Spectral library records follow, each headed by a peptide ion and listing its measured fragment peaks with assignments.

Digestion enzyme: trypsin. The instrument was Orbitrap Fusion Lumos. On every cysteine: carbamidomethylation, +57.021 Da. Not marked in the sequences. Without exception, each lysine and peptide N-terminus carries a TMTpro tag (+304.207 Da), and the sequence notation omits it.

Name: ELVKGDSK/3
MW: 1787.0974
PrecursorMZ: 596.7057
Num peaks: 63
200.139 2
226.822 22
230.170 2
232.177 6
233.180 10
272.172 4
294.474 1
305.214 11 cleaved tag
376.255 1
388.288 4
434.258 12 b1
451.321 8 y1
468.279 5
490.334 1
519.348 2 a2
538.352 15 y2
547.341 9 b2
571.858 6 y5^2
621.391 3 y6^2
625.884 15 b6^2
646.410 8 b3
653.380 2 y3
669.394 2 b7^2
677.931 7 y7^2
678.405 3
710.400 13 y4
741.398 2
742.454 7
745.424 2
778.470 5
778.971 7
784.442 2
799.481 3
805.478 8
813.491 5
813.988 67
814.488 100
816.493 17
917.579 4
918.578 4
975.601 2
982.566 8
1030.579 5
1031.577 9
1035.590 3
1036.586 3
1089.622 5
1090.622 8
1142.700 2 y5
1175.666 1
1193.731 2
1194.716 3
1250.761 2 b6
1322.760 3
1323.756 3
1394.803 5
1395.801 5
1449.808 5
1465.833 30
1467.828 38
1469.831 15
1475.853 8
1496.831 4
Confidence in the match: firm

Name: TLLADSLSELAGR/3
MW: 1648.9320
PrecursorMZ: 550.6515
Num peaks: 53
120.081 2
149.044 2
167.055 6
221.084 9
225.043 13
226.811 4
226.827 14
239.094 27
243.371 1
281.050 3
295.102 7
299.061 12
305.214 3 cleaved tag
307.713 22
343.232 16
355.070 3
369.121 6
378.769 4
392.766 9
404.282 11
406.261 4 b1
416.261 4 y4
418.298 2
451.322 5
477.019 1
516.365 1
517.366 35
519.344 11 b2
534.970 2
545.304 3 y5
568.338 1
604.431 1 a3
614.420 1 b3-H2O
632.335 13 y6
632.431 10 b3
657.460 3
684.455 3
685.456 100 b4-H2O
703.468 4 b4
745.345 1
745.424 2 y7
756.534 3
784.525 17
817.492 1
818.495 3 b5
832.455 2 y8
855.560 23
887.516 2 b6-H2O
905.528 2 b6
947.479 1 y9
1018.516 1 y10
1285.185 1
1482.248 1
Confidence in the match: firm

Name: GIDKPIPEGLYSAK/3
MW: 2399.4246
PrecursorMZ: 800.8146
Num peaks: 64
226.825 25
232.176 8
233.179 16
284.123 7 internal PEG
305.213 14 cleaved tag
323.225 4
362.236 8 b1
369.213 5
388.287 9
416.262 6
451.319 35 y1
475.318 7 b2
497.832 6
511.326 3
511.827 33 b4^2
522.356 21 y2
560.270 3 internal PEGLY
560.353 21 b5^2
584.831 10 y8^2
590.346 44 b3
602.399 6
602.897 53
609.389 37 y3
616.397 6
616.896 100 b6^2
643.446 9 internal KPI
654.342 6
729.942 17 b8^2
758.455 18 b9^2
772.451 33 y4
773.405 8
814.996 18 b10^2
861.512 8
862.514 10
896.525 8 b11^2
906.047 17 y11^2
940.044 5 b12^2
942.555 23 y6
959.560 3
963.569 3 y12^2
975.571 3
1007.522 6
1022.644 14 b4
1043.658 6
1044.653 11
1071.650 16
1072.648 18
1084.637 6
1111.647 7
1120.151 37
1120.649 77
1168.651 78 y8
1204.791 5 a6
1232.782 17 b6
1281.744 3 y9
1378.783 13 y10
1438.729 6
1439.710 15
1444.742 3
1649.965 3
1650.956 8
2078.159 12
2080.160 14
2081.137 9
Confidence in the match: firm

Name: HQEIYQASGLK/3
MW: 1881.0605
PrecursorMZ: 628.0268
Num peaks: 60
226.810 9
226.825 100
227.041 7
230.154 8
230.170 10
232.177 10
239.095 10
285.670 14 b2^2
297.101 7
299.062 9
301.059 7
305.214 26 cleaved tag
350.190 77 b3^2
355.070 17
357.068 25
388.286 6
392.736 9
393.237 12
406.733 27 b4^2
422.511 6
434.258 25
442.274 17 b1
450.321 7
451.319 71 y1
488.266 8 b5^2
504.531 7
508.341 14
534.320 8
538.352 8
552.292 6 b6^2
562.361 6
564.404 9 y2
565.297 15
579.379 13
621.425 16 y3
678.379 13
690.516 6
694.424 10
699.374 16 b3
708.458 21 y4
745.424 12
748.397 12
777.437 7
779.489 11 y5
806.439 13
822.484 8
823.504 10
829.953 7
862.457 8
951.519 8
1024.577 9
1026.574 9
1093.626 6
1094.611 30
1095.611 77
1096.607 93
1099.604 59
1100.628 31
1155.992 9
1450.644 8
Confidence in the match: firm